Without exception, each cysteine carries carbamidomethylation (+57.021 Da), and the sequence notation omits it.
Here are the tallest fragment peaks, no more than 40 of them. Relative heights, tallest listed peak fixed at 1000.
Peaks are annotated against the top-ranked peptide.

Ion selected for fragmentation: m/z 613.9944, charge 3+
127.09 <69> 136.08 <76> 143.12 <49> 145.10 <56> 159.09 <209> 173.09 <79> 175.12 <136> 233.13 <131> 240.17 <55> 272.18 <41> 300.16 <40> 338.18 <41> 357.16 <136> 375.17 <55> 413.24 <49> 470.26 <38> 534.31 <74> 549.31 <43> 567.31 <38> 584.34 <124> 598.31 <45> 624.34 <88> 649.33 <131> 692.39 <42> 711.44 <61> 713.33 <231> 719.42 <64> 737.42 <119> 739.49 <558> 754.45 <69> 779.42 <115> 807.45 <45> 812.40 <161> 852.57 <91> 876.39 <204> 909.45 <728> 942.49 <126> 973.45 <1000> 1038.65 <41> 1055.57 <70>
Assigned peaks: y1 175.12 | y2 338.18 | y4 598.31 | y5 713.33 | y6 876.39 | y7 973.45 | b5 584.34 | b7 754.45 | y4-64 534.31 | y5-64 649.33 | y6-64 812.40 | y7-64 909.45 | b5-17 567.31 | b7-17 737.42 | internal GLE 300.16 | internal IGLE 413.24 | Y immonium 136.08
Plausible peptides:
  K[+43.0058]IGLELGLPYDM[+15.9949]LYR, probability 0.65
  [+43.0058]-KIGLELGLPYDM[+15.9949]LYR, probability 0.25
The fragments leave the site open.
Neutral mass: 1838.961 Da

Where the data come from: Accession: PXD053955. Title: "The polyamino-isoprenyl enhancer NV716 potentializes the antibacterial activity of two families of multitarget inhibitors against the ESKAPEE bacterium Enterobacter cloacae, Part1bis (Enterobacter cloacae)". The biological material was derived from Enterobacter cloacae. Recorded for this sample: strain: ATCC 23355; material: cell lysate; extract: streptavidin enrichment of click-labelled proteins. The protease here was trypsin. Instrument | Q Exactive Plus. These are deconvoluted peaks, so an ion of higher charge, the precursor included, can appear at its 1+ m/z.